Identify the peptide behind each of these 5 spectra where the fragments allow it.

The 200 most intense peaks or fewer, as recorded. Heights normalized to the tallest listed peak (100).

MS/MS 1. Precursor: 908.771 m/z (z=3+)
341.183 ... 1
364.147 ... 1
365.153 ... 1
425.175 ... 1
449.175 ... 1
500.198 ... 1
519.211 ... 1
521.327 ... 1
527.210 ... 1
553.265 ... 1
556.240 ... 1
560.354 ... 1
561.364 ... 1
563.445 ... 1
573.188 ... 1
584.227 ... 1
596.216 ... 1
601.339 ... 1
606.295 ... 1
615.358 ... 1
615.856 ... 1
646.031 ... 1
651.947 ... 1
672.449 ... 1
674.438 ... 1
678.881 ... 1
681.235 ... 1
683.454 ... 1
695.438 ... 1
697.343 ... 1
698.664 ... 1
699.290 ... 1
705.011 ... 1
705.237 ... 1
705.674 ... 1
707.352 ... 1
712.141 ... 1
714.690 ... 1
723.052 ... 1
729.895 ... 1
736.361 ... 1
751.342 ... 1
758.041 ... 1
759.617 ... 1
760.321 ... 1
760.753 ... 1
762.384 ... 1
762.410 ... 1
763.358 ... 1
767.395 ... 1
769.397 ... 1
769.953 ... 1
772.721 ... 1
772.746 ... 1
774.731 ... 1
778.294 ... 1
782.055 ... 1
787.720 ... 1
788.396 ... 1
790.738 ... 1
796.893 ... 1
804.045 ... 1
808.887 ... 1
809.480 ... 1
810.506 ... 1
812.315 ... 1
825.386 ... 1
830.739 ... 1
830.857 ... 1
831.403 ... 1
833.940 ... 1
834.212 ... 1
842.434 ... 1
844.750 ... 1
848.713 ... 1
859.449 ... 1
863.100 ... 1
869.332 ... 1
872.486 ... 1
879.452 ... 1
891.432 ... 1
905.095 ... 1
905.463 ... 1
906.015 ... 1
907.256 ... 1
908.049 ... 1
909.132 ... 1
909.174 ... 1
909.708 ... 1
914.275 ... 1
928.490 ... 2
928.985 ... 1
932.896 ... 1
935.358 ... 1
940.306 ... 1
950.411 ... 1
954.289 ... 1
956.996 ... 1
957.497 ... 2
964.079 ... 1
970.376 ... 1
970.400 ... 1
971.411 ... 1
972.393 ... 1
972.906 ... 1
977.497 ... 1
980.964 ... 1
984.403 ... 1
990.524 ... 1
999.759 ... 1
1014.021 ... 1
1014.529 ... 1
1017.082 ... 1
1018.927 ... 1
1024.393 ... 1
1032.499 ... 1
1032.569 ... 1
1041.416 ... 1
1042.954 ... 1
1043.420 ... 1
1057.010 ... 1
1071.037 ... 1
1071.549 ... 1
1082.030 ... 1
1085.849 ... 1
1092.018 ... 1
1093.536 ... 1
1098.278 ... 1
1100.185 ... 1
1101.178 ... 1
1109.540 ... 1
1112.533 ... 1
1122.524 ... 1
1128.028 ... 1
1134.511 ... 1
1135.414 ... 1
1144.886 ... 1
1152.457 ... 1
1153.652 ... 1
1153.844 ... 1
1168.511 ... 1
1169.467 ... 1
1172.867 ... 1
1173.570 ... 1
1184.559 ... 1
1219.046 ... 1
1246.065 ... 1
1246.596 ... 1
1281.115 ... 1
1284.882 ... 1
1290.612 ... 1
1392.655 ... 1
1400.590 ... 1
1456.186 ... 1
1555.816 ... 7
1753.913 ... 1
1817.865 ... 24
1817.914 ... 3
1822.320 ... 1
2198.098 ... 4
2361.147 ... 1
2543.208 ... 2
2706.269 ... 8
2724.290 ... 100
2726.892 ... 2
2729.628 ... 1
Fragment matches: 364.147 (b3), 365.153 (b3 isotope), 527.210 (b4), 556.240 (a5), 584.227 (b5), 615.358 (y11++), 615.856 (y11++ isotope), 672.449 (y6), 681.235 (b6-NH3), 729.895 (y13++), 769.397 (y14-H2O++), 787.720 (y22+++), 809.480 (y7), 812.315 (b7), 830.739 (y23+++), 833.940 (y15-NH3++), 842.434 (y15++), 869.332 (b8), 928.490 (y17++), 928.985 (y17++ isotope), 956.996 (y18++), 957.497 (y18++ isotope), 970.376 (b9), 1014.021 (y19++), 1014.529 (y19++ isotope), 1024.393 (b10-NH3), 1041.416 (b10), 1071.037 (y20++), 1152.457 (b11-NH3), 1169.467 (b11), 1219.046 (b23++), 1281.115 (y24++), 1555.816 (y14), 2198.098 (y21), 2361.147 (y22), 2543.208 (y24-H2O), 2724.290 (parent)
Assignment: YAEYGNNGTAQPNDSSFVHLVTALR
Confidence: 0.60

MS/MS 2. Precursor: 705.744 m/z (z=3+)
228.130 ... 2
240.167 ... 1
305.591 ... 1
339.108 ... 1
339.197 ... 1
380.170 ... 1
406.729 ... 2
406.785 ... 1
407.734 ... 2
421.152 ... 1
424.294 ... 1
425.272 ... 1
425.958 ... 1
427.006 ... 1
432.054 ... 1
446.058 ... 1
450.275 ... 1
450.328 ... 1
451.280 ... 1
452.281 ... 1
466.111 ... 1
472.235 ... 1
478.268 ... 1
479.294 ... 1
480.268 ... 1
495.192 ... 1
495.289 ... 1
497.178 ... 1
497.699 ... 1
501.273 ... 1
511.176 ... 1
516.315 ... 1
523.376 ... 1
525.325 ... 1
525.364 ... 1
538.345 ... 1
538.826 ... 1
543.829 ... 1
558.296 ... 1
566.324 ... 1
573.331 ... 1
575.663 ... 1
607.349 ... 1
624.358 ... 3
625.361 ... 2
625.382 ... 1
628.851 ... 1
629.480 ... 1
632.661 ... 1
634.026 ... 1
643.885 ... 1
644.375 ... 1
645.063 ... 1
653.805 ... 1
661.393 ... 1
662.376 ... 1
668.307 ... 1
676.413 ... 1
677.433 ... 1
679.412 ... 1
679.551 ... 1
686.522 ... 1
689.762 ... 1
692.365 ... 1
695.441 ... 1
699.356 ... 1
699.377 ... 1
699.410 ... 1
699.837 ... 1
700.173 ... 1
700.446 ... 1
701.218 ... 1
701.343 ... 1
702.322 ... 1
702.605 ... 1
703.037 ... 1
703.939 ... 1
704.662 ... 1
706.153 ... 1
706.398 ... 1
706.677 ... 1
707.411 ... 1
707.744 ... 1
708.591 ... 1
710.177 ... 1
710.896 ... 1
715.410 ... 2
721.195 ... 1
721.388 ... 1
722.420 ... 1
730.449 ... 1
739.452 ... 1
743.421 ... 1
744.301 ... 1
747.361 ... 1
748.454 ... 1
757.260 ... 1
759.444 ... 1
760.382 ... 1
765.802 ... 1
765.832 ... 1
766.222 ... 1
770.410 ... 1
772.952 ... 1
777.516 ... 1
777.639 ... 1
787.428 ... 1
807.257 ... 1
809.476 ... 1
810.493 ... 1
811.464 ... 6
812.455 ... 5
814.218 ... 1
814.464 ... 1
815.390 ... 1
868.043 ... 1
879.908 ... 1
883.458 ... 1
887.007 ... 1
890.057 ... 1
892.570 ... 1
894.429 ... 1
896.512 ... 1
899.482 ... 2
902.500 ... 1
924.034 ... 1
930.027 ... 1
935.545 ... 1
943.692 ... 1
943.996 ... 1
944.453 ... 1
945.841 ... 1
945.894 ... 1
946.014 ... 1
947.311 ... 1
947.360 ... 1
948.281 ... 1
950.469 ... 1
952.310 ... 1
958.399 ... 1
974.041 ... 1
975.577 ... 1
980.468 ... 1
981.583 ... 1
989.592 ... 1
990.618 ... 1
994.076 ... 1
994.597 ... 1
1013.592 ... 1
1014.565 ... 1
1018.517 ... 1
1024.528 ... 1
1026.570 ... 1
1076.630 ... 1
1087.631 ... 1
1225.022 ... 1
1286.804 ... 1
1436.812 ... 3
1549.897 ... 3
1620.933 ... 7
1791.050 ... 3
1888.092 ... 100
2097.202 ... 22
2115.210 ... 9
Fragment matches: 228.130 (b2), 339.197 (internal PGIA), 406.729 (y8++), 452.281 (internal PGIAL), 478.268 (b5-NH3), 479.294 (b10-H2O++), 495.289 (b5), 566.324 (b6), 573.331 (y5), 625.361 (internal PKAQLS), 643.885 (b13-NH3++), 644.375 (y6), 661.393 (b7-H2O), 662.376 (b7-NH3), 679.412 (b7), 715.410 (y7), 759.444 (b8-NH3), 812.455 (y8), 887.007 (y18-H2O++), 899.482 (y9), 935.545 (y19-H2O++), 975.577 (b10), 994.076 (y20++), 1436.812 (y14), 1549.897 (y15), 1620.933 (y16), 1791.050 (y18), 1888.092 (y19), 2115.210 (parent)
Assignment: QVPGIALPKAQLSPAAVEIGR
Confidence: 0.90
Backbone bonds with an ion: 12 of 20 | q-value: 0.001 | Order taken from the database: G4-I5, P8-A10, Q11-L12, V17-R21

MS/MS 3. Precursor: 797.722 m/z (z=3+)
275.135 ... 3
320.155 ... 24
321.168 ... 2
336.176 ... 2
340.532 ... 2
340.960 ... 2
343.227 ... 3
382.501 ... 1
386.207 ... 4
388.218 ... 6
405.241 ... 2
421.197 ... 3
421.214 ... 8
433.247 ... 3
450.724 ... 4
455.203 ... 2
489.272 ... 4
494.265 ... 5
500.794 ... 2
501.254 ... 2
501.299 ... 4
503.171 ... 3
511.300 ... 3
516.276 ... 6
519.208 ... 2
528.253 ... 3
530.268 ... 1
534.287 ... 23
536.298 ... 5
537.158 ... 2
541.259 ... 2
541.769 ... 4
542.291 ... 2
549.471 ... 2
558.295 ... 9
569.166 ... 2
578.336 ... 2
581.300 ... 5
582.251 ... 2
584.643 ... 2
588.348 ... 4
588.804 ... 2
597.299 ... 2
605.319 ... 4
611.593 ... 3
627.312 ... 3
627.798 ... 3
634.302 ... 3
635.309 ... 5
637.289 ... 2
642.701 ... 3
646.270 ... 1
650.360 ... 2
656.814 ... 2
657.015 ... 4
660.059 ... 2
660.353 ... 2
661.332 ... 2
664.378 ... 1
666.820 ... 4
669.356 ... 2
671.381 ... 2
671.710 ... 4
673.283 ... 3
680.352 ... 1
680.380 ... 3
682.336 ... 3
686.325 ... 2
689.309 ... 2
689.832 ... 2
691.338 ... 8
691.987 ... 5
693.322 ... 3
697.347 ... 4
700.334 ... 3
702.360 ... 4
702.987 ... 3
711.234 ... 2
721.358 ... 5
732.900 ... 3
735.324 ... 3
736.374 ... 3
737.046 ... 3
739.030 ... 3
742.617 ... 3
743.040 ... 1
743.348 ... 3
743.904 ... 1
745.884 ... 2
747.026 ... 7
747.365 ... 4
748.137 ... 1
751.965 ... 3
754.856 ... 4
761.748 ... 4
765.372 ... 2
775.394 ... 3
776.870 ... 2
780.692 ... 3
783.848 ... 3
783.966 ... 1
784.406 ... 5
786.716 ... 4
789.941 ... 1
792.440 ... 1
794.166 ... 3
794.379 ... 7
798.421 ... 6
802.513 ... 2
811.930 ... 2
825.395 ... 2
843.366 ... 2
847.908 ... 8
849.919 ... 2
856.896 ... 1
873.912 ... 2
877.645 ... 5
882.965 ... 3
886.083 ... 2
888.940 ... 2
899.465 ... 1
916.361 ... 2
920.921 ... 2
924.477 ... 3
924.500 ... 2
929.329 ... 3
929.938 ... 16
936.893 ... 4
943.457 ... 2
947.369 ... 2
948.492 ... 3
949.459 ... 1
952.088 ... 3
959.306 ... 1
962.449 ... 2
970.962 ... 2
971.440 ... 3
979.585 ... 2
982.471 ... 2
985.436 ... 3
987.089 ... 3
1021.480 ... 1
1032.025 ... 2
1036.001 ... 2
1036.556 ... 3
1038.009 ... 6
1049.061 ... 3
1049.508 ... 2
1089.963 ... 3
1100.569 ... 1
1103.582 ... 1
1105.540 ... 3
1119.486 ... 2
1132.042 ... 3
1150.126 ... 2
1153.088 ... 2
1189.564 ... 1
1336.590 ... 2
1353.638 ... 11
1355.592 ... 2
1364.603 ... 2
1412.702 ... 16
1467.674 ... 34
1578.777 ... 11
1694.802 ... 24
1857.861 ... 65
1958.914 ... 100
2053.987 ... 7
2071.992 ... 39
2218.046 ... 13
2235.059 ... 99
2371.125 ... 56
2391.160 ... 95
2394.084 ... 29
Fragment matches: 320.155 (b3), 433.247 (b4), 494.265 (y4), 516.276 (b5-H2O), 534.287 (b5), 541.259 (internal YLTY), 581.300 (y5), 669.356 (a6), 680.380 (y6), 691.338 (y19+++), 697.347 (b6), 754.856 (b14-NH3++), 794.379 (b7-NH3), 847.908 (y16++), 920.921 (y17-NH3++), 924.477 (b8), 949.459 (b18++), 970.962 (y18-H2O++), 971.440 (y18-NH3++), 1021.480 (b9-H2O), 1049.508 (b20-H2O++), 1467.674 (y14), 1694.802 (y16), 1857.861 (y17), 1958.914 (y18), 2053.987 (y19-H2O), 2071.992 (y19), 2218.046 (y20-NH3), 2235.059 (y20)
Assignment: GVYLTYNLDGGDRTADVSAFTR
Confidence: 0.90
Backbone bonds with an ion: 9 of 21 | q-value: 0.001 | Order taken from the database: G1-V2, N7-L8, D9-D16, A19-R22

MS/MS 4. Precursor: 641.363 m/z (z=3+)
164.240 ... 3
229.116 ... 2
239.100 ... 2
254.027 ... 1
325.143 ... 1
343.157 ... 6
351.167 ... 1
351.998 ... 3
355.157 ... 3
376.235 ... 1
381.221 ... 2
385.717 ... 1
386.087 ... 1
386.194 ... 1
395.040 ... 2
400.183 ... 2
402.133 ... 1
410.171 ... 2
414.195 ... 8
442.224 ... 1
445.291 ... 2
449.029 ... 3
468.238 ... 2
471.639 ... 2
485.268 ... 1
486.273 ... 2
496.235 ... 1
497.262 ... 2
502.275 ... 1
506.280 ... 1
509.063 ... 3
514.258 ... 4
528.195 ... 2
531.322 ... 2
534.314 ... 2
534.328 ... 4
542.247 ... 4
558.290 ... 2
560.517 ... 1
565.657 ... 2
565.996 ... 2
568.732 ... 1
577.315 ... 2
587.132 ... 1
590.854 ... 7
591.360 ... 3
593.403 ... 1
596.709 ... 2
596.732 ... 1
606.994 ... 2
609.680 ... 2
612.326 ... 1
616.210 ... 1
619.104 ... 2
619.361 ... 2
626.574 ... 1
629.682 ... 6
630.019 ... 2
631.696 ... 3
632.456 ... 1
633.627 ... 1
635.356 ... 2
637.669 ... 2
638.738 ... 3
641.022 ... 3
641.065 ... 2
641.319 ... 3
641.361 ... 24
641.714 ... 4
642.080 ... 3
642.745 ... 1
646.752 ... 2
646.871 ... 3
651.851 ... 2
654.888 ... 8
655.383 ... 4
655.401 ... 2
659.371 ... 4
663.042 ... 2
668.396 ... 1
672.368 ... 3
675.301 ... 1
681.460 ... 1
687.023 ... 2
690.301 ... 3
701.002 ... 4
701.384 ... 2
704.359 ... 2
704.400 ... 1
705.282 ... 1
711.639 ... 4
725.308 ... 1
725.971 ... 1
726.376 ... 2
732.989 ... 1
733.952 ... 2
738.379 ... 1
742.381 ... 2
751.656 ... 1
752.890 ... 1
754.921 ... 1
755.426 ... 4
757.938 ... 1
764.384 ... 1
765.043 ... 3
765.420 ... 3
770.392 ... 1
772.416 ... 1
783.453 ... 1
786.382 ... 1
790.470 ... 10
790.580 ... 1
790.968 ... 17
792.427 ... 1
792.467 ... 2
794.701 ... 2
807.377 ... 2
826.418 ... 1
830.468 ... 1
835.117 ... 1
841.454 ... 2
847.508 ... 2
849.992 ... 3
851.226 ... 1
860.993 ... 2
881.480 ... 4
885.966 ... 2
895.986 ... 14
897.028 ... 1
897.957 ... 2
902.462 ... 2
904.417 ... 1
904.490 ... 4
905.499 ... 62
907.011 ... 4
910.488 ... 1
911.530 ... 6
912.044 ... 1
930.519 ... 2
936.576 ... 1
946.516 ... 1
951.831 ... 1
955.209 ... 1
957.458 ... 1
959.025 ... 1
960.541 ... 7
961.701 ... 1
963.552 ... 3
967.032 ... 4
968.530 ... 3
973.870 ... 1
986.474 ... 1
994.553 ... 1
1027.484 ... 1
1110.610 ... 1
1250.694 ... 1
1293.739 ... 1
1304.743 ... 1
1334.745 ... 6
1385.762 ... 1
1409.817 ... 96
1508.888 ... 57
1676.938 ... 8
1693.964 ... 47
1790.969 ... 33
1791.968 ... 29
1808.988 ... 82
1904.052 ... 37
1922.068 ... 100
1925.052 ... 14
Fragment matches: 229.116 (b2), 325.143 (b3-H2O), 343.157 (b3), 400.183 (internal DNAV), 414.195 (b4), 496.235 (b5-NH3), 506.280 (b9++), 534.314 (y9++), 590.854 (y10++), 591.360 (y10++ isotope), 635.356 (parent-H2O+++), 641.361 (parent+++), 654.888 (y11++), 655.383 (y11++ isotope), 701.384 (y6), 742.381 (b7), 790.470 (y14++), 790.968 (y14++ isotope), 895.986 (y16-H2O++), 911.530 (y8), 1409.817 (y12), 1508.888 (y13), 1676.938 (y15-NH3), 1693.964 (y15), 1790.969 (y16-H2O), 1791.968 (y16-H2O isotope), 1808.988 (y16), 1922.068 (parent)
Assignment: LDNAVTQIRPLQQQGIK
Confidence: 0.99
Backbone bonds with an ion: 10 of 16 | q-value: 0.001 | Order taken from the database: P10-L11, Q12-K17

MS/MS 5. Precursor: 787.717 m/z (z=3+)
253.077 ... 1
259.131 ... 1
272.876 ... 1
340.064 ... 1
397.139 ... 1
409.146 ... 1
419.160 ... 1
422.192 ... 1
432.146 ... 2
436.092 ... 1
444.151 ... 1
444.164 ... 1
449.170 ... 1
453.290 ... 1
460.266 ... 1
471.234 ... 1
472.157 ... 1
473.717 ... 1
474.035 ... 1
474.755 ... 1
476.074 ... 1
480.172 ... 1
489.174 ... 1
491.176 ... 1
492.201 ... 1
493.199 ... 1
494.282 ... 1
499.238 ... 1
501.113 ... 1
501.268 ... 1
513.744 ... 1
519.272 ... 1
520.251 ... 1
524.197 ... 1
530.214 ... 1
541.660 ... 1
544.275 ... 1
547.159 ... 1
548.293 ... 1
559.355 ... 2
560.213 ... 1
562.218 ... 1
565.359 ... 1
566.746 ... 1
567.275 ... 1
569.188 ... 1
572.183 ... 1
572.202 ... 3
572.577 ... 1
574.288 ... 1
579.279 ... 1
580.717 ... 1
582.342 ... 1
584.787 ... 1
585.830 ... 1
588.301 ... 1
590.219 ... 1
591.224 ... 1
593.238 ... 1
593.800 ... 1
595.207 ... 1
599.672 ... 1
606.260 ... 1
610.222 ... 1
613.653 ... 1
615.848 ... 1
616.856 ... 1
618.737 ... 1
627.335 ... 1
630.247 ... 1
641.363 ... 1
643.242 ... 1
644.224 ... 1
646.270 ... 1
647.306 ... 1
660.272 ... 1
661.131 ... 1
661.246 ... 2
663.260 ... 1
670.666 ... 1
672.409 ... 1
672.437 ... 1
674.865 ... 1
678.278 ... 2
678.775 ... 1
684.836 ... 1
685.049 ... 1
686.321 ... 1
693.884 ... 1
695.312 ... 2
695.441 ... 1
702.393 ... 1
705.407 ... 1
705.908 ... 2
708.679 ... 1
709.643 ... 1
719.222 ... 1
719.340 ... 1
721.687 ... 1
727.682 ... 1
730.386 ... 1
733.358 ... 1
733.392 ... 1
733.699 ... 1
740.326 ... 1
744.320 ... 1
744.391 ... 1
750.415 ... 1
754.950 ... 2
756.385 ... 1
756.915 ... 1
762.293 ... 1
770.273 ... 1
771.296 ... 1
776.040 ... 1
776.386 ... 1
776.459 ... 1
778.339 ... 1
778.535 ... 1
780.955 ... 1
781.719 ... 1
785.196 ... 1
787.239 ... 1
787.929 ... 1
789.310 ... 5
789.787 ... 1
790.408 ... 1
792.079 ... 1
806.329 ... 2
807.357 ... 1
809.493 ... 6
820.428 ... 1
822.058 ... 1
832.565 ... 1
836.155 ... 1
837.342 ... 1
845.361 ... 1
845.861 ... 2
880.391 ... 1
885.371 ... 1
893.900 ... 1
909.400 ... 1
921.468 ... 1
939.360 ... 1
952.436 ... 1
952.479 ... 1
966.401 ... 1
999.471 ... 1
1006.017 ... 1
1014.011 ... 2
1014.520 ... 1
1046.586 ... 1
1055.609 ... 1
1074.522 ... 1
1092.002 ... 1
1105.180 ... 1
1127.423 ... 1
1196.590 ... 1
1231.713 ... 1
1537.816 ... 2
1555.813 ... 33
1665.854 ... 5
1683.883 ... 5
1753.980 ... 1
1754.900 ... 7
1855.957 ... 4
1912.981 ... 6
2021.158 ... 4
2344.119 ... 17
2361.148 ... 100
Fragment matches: 432.146 (b4-NH3), 449.170 (b4), 471.234 (internal SFVH), 489.174 (b5-NH3), 559.355 (y5), 590.219 (b6-NH3), 660.272 (b7-H2O), 661.246 (b7-NH3), 672.437 (y6), 678.278 (b7), 778.339 (a8), 781.719 (parent-H2O+++), 806.329 (b8), 809.493 (y7), 845.361 (b16++), 845.861 (b16++ isotope), 885.371 (b9-H2O), 1014.011 (y19++), 1014.520 (y19++ isotope), 1537.816 (y14-H2O), 1555.813 (y14), 1665.854 (y15-H2O), 1683.883 (y15), 1754.900 (y16), 1855.957 (y17), 1912.981 (y18), 2361.148 (parent)
Assignment: YGNNGTAQPNDSSFVHLVTALR
Confidence: 0.90
Backbone bonds with an ion: 9 of 21 | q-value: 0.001 | Order taken from the database: Y1-N3, P9-V15, V18-R22

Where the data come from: The peptides come from proteins digested with trypsin. Acquisition: CID on timsTOF Pro.